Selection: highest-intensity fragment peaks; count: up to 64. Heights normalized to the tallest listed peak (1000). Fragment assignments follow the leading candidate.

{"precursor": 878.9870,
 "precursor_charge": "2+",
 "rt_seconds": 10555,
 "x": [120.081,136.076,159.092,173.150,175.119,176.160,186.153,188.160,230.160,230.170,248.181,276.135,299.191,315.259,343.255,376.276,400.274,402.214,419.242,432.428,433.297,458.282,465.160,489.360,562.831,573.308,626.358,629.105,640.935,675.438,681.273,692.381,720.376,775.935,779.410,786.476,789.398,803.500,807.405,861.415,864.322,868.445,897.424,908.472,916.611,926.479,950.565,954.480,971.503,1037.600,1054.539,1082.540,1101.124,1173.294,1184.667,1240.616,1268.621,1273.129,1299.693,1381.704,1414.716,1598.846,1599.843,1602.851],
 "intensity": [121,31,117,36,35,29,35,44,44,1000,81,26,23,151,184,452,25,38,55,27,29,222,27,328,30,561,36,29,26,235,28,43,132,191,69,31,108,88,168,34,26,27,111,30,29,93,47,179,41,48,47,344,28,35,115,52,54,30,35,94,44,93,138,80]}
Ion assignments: y_1 at 376.276, y_2 at 489.360, y_3 at 675.438, y_4 at 803.500, y_5 at 950.565, y_6 at 1037.600, y_7 at 1184.667, y_8 at 1299.693, y_9 at 1414.716, b_1 at 343.255, b_2 at 458.282, b_3 at 573.308, b_4 at 720.376, b_5 at 807.405, b_6 at 954.480, b_7 at 1082.540, b_8 at 1268.621, b_9 at 1381.704, y_4-NH3 at 786.476, b_5-H2O at 789.398, a_1 at 315.259, a_4 at 692.381, a_5 at 779.410, a_6 at 926.479, a_7 at 1054.539, a_8 at 1240.616, int(FQ) at 276.135, int(DDFS) at 465.160, imm. F at 120.081, imm. W at 159.092, cleaved tag at 230.170
Top hit: (+229.16)-IDDFSFQWLK(+229.16)
Est. probability: 0.99
Formula: C79[13C]8H127N15[15N]2O21
Theoretical neutral mass: 1755.9602 Da
Mass error: -0.4 ppm
Explained intensity: 77%
Bonds covered: 9 of 9
Order not fixed by the main ion series: none

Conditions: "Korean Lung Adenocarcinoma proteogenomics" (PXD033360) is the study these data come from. Biological source: Homo sapiens. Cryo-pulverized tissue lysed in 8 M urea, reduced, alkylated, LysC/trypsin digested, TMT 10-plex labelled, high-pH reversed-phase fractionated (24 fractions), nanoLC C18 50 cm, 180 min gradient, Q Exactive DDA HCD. Conditions of this sample: material: lung tissue; clinical group: never-smoker lung adenocarcinoma without EGFR or ALK alteration; extract: tryptic peptides, high-pH reversed-phase fraction, global proteome; fraction: 16. Enzymatic digestion was performed using trypsin. Instrument = Q Exactive; fragmentation = HCD.